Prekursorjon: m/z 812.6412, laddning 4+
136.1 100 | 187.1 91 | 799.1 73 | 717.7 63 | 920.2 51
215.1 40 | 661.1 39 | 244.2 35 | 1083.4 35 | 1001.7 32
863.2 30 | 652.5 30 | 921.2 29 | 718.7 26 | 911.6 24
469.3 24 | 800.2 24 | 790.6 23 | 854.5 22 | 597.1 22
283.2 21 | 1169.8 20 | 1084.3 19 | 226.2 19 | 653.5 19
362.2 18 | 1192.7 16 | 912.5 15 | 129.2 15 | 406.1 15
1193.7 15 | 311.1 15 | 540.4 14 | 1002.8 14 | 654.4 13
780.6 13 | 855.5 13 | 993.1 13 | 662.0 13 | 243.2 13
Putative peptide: TIFYEEQGDYYNQYIQACLDHLAPKPK [very high, 99%]
PTMs: none
Calculated mass: 3246.5332 Da
Mass error: +0.8 ppm
Share of listed intensity explained: 69%
Cleavages seen: 14 of 26
Protein: IQ motif containing GTPase activating protein 3 (Iqgap3, F8VQ29)
Residues: 1499-1525
Organism: Mus musculus
Order not fixed by the main ion series: T1-I2, Y4-Y10, A17-D20, P24-K25, P26-K27
Ion assignments:
* 129.2 = y1-H2O+
* 136.1 = imm. Y
* 187.1 = a2+
* 215.1 = b2+
* 226.2 = y2-H2O+
* 244.2 = y2+
* 362.2 = b3+
* 469.3 = y4+
* 540.4 = y5+
* 597.1 = y11++
* 653.5 = y6+
* 661.1 = y12++
* 717.7 = y13++
* 790.6 = y7+
* 799.1 = y14++
* 863.2 = y15++
* 920.2 = y16++
* 1001.7 = y17++
* 1083.4 = y18++ or b9+
* 1192.7 = y11+
* 1193.7 = y11+ isotope

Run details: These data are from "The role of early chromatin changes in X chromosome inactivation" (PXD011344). The sample was prepared from Mus musculus. The sample: strain: TX1072 female embryonic stem cell line or derived clone; material: embryonic stem cell nuclear extract; extract: anti-FLAG immunoprecipitation, on-bead digest. Protease for the digest: trypsin. Acquisition details: instrument Orbitrap Fusion, fragmentation HCD. MS2 resolution: low (0.5 m/z tolerance).